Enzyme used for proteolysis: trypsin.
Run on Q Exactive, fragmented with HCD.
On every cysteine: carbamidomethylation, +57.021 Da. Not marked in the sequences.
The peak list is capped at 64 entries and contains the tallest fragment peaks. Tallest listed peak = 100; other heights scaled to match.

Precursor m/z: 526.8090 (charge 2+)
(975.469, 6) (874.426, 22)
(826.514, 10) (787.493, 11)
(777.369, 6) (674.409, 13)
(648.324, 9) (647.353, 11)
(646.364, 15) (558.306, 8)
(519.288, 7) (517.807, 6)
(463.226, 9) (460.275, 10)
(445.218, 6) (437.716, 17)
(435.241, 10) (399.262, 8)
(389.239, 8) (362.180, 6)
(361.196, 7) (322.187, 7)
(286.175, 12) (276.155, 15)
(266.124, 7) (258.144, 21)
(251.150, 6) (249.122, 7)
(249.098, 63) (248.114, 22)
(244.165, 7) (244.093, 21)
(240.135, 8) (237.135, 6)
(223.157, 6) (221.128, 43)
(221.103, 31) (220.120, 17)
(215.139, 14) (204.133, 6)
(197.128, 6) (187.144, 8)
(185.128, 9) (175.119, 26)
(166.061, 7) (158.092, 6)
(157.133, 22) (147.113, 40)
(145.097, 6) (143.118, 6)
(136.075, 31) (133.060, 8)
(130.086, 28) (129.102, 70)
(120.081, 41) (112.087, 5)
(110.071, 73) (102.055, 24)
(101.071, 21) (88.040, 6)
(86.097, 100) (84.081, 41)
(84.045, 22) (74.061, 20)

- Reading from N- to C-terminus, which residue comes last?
  Lysine, i.e. K.

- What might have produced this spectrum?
  QHITLALEK
Chance of being right: 99%

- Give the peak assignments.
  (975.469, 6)[unassigned] (874.426, 22)[unassigned]
(826.514, 10)[unassigned] (787.493, 11)[y7]
(777.369, 6)[unassigned] (674.409, 13)[y6]
(648.324, 9)[unassigned] (647.353, 11)[b6-NH3]
(646.364, 15)[b6-H2O] (558.306, 8)[unassigned]
(519.288, 7)[unassigned] (517.807, 6)[parent-H2O(2+)]
(463.226, 9)[b4-NH3] (460.275, 10)[y4]
(445.218, 6)[unassigned] (437.716, 17)[unassigned]
(435.241, 10)[unassigned] (399.262, 8)[ITLA internal]
(389.239, 8)[y3] (362.180, 6)[b3-NH3]
(361.196, 7)[b3-H2O] (322.187, 7)[unassigned]
(286.175, 12)[TLA internal] (276.155, 15)[y2]
(266.124, 7)[b2] (258.144, 21)[y2-H2O]
(251.150, 6)[HI internal] (249.122, 7)[unassigned]
(249.098, 63)[b2-NH3] (248.114, 22)[b2-H2O]
(244.165, 7)[unassigned] (244.093, 21)[unassigned]
(240.135, 8)[unassigned] (237.135, 6)[unassigned]
(223.157, 6)[HI-CO internal] (221.128, 43)[unassigned]
(221.103, 31)[unassigned] (220.120, 17)[unassigned]
(215.139, 14)[IT internal] (204.133, 6)[unassigned]
(197.128, 6)[IT-H2O internal] (187.144, 8)[IT-CO internal]
(185.128, 9)[LA internal] (175.119, 26)[unassigned]
(166.061, 7)[unassigned] (158.092, 6)[unassigned]
(157.133, 22)[LA-CO internal] (147.113, 40)[y1]
(145.097, 6)[unassigned] (143.118, 6)[unassigned]
(136.075, 31)[unassigned] (133.060, 8)[unassigned]
(130.086, 28)[y1-NH3] (129.102, 70)[y1-H2O]
(120.081, 41)[unassigned] (112.087, 5)[unassigned]
(110.071, 73)[imm(H)] (102.055, 24)[imm(E)]
(101.071, 21)[a1] (88.040, 6)[unassigned]
(86.097, 100)[imm(L/I)] (84.081, 41)[imm(K-NH3)]
(84.045, 22)[imm(E-H2O)] (74.061, 20)[imm(T)]

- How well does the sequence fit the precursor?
  Theoretical m/z = 526.8086, thus error = +0.8 ppm.

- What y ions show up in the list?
  y1, y2, y3, y4, y6 and y7.

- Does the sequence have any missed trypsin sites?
  There are none.